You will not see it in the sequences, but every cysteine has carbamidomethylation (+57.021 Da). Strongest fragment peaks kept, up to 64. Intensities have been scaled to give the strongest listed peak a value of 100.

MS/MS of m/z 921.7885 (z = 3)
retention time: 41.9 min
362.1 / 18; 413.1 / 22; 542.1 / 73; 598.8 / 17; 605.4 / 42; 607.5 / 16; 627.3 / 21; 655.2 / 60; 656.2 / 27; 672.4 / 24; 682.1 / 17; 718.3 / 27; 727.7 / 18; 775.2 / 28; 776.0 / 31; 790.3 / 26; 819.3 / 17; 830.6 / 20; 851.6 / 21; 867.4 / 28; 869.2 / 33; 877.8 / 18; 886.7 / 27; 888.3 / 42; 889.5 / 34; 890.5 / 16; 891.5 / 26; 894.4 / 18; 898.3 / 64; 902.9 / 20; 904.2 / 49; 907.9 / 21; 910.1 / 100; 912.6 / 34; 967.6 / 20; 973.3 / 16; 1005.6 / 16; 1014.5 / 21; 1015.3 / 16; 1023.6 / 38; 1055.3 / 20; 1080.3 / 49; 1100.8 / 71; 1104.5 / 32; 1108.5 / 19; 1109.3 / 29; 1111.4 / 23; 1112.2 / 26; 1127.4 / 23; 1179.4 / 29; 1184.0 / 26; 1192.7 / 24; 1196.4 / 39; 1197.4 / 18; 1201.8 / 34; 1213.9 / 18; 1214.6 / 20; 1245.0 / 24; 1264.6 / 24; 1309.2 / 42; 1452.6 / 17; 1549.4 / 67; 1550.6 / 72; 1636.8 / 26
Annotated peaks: 362.1 -> y3 +SQK, 605.4 -> y5 +GW, 718.3 -> y6 +L, 888.3 -> y8 +GL, 1104.5 -> y10 +SE, 1264.6 -> y11 +C, 1452.6 -> y13 +ST, 1549.4 -> y14 +P, 775.2 -> y14 2+, 1636.8 -> y15 +S, 819.3 -> y15 2+, 1055.3 -> y19 2+, 1111.4 -> y20 2+ +L, 413.1 -> b5, 542.1 -> b6 +E, 655.2 -> b7 +L, 898.3 -> b9 +KD, 1127.4 -> b11 +TQ, 1214.6 -> b12 +S, 1023.6 -> b20 2+, 1080.3 -> b21 2+ +L, 1108.5 -> b22 2+ +G, 1201.8 -> b23 2+ +W, 1245.0 -> b24 2+ +S, 1309.2 -> b25 2+ +Q, 1014.5 -> b20-H2O 2+, 627.3 -> a7, 830.6 -> b16 2+ or b24 3+, 1550.6 -> y14 isotope
Rank 1: RGAGAELKDTQSPSTCSEGLLGWSQK (confident, 99%)
Elemental formula: C115H187N35O42S
Calculated monoisotopic mass: 2762.3294 Da
Precursor error: +5.2 ppm
Explained intensity: 50%
Bonds covered: 16 of 25
Source protein: 182 kDa tankyrase-1-binding protein (TNKS1BP1, Q9C0C2)

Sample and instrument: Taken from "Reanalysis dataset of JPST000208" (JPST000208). The sample was prepared from Homo sapiens. Sample conditions: material: cultured cells; health: colorectal cancer; mixed cell lines: SW480 (non-metastatic) and SW620 (metastatic). The sample was digested using trypsin. What were the spectra measured on? LTQ Orbitrap Velos. Expect fragment mass errors of up to 0.5 m/z.